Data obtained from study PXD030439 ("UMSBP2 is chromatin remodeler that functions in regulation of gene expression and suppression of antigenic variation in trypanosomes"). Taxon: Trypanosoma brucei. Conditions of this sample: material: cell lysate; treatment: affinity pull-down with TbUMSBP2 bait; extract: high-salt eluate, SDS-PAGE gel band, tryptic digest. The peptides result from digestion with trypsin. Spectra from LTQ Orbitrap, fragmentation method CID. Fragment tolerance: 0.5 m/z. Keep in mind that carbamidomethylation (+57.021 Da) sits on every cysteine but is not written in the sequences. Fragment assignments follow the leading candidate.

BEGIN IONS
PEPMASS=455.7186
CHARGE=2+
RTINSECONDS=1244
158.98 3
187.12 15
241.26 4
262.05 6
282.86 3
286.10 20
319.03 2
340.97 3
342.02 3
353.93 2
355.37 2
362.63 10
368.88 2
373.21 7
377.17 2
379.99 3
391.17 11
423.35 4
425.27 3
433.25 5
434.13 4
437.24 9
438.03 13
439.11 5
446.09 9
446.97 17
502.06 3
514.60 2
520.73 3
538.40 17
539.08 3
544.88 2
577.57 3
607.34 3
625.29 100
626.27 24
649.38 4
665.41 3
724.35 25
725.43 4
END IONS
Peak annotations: {"y(5)": 625.29, "y(6)": 724.35, "y(5)+i": 626.27, "b(3)": 286.10, "p-18^2": 446.97, "y(4)": 538.40, "b(2)": 187.12, "y(3)": 391.17, "y(6)^2": 362.63, "y(2)": 262.05, "y(6)+i": 725.43, "b(6)": 649.38, "a(2)": 158.98, "y(5)-18": 607.34}
Sequence: DAVSFESR
ID confidence: 0.99
PTMs: none | Molecular formula: C38H59N11O15 | Calculated monoisotopic mass: 909.4192 Da | Precursor error: +3.8 ppm | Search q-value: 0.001 | Protein match: Metal binding protein (Tb11.52.0013, Q382P1) | Position in protein: 336-343 | Observed mass: 909.423 Da | Order not shown by the fragments: D1-A2, S7-R8